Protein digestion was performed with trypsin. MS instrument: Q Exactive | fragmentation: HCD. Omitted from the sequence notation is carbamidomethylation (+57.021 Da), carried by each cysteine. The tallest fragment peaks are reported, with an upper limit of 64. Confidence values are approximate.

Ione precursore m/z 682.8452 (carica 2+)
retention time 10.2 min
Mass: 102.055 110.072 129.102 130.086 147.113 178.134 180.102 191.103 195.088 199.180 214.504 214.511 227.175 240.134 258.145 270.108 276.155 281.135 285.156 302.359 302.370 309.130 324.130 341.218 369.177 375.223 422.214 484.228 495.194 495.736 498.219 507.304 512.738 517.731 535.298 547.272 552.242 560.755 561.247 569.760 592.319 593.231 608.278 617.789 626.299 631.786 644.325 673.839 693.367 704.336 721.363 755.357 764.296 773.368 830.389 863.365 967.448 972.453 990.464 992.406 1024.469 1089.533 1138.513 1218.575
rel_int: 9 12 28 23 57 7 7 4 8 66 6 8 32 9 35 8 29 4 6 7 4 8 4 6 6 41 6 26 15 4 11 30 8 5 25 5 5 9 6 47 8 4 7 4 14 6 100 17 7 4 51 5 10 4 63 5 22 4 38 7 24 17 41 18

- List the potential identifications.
  - IINGHGEPGDVEK: 0.99

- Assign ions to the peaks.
  644.325 y6
199.180 a2
830.389 y8
147.113 y1
721.363 b7
569.760 y11^2+
375.223 y3
1138.513 y11
990.464 b10
258.145 y2-H2O
227.175 b2
507.304 a5
276.155 y2
129.102 y1-H2O
484.228 y9^2+
535.298 b5
1024.469 y10
130.086 y1-NH3
967.448 y9
1218.575 b12
673.839 precursor-H2O^2+
1089.533 b11
626.299 y12^2+
110.072 immonium H
498.219 PGDVE internal
102.055 immonium E
560.755 y11-H2O^2+
592.319 b6
309.130 NGH internal
195.088 GH internal
512.738 y10^2+
270.108 PGD internal
693.367 a7
341.218 b3
422.214 INGH internal
285.156 ING internal
369.177 PGDV internal
561.247 y11-NH3^2+
755.357 y7-H2O
547.272 y5
704.336 b7-NH3
617.789 y12-NH3^2+
324.130 HGE internal
972.453 b10-H2O
495.736 b10^2+
773.368 y7

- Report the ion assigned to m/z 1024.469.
  The peak at m/z 1024.469 is y10: the last 10 residues (GHGEPGDVEK), charge 1+.

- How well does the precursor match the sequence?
  theoretical_mz=682.8439; error=+1.9 ppm.